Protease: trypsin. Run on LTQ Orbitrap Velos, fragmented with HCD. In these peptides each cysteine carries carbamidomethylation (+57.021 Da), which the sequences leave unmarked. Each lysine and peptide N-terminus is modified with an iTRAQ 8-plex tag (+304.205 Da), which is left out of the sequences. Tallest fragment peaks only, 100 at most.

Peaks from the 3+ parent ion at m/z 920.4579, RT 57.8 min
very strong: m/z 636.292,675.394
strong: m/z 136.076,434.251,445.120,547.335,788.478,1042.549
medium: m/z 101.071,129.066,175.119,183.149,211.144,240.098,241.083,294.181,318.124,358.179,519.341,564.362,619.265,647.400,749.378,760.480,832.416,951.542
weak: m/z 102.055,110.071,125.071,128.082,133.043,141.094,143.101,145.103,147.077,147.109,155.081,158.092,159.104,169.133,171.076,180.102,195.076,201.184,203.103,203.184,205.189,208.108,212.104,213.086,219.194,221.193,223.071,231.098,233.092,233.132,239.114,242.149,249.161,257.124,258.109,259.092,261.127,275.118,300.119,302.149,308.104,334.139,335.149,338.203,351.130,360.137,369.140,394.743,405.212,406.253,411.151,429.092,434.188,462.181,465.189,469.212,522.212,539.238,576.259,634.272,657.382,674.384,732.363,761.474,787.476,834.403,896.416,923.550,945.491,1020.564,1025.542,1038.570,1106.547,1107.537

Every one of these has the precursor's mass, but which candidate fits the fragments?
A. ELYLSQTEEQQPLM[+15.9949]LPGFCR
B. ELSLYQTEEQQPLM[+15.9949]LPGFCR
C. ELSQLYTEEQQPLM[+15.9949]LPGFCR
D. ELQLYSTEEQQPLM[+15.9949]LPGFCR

D, ELQLYSTEEQQPLM[+15.9949]LPGFCR.

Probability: 99%
Assignments: 175.12 (y1), 335.15 (y2), 539.24 (y4), 636.29 (y5), 749.38 (y6), 896.42 (y7), 1106.55 (y9), 434.25 (b1), 547.34 (b2), 675.39 (b3), 788.48 (b4), 951.54 (b5), 1038.57 (b6), 158.09 (y1-17), 318.12 (y2-17), 465.19 (y3-17), 522.21 (y4-17), 619.27 (y5-17), 732.36 (y6-17), 832.42 (y7-64), 945.49 (y8-64), 1042.55 (y9-64), 657.38 (b3-18), 1020.56 (b6-18), 406.25 (a1), 519.34 (a2), 647.40 (a3), 760.48 (a4), 923.55 (a5), 155.08 (internal-PG), 183.15 (internal-PL-28), 203.10 (internal-TE-28), 211.14 (internal-PL), 213.09 (internal-TE-18), 231.10 (internal-TE), 233.13 (internal-LM[+15.9949]-28), 240.10 (internal-EQ-18), 241.08 (internal-EE-18), 242.15 (internal-LQ), 257.12 (internal-QQ), 258.11 (internal-EQ), 259.09 (internal-EE), 261.13 (internal-LM[+15.9949]), 302.15 (internal-PGF), 308.10 (internal-FC), 358.18 (internal-PLM[+15.9949]), 360.14 (internal-TEE), 405.21 (internal-QLY), 462.18 (internal-PGFC), 101.07 (Imm-Q), 102.06 (Imm-E), 133.04 (Imm-C(cam)), 136.08 (Imm-Y), 761.47 (a4 isotope), 1107.54 (y9 isotope)